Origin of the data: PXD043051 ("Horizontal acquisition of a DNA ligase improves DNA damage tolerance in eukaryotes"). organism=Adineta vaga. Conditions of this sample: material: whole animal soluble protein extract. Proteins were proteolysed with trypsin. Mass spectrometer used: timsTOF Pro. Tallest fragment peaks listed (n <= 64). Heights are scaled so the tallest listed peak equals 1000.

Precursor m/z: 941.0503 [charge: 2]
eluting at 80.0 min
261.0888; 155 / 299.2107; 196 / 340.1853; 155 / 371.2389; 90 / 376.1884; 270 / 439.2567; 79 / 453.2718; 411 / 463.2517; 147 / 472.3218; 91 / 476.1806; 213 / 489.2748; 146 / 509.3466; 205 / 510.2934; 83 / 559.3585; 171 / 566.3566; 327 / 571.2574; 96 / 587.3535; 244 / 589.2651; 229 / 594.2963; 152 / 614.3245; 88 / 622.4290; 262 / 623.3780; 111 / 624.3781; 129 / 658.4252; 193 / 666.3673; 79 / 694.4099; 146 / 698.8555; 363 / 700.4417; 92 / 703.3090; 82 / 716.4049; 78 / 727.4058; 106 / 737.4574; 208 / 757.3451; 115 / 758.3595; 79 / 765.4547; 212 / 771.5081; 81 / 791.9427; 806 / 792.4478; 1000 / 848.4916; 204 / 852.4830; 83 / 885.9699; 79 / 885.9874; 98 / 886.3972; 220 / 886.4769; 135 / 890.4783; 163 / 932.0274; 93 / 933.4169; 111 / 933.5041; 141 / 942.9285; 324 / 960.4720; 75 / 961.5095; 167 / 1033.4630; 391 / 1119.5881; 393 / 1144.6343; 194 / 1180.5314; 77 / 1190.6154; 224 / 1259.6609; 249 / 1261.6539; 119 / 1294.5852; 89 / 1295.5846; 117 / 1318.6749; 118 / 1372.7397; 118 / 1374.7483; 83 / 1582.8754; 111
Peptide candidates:
* GKLPILDSDGNLVSLIAR | 50%
* GKLPIIDSDGNLVSLIAR | 50%
I/L variants: identical fragment masses.
Precursor neutral mass: 1880.086 Da
Marked peaks for the leading candidate:
299.2107 → b3
439.2567 → int. PILD
472.3218 → y4
509.3466 → b5
559.3585 → y5
622.4290 → b6
658.4252 → y6
737.4574 → b7
771.5081 → y7
791.9427 → y15^2
792.4478 → y15^2 13C
848.4916 → y16^2
932.0274 → prec-18^2
1144.6343 → y11
1259.6609 → y12
1372.7397 → y13
1582.8754 → y15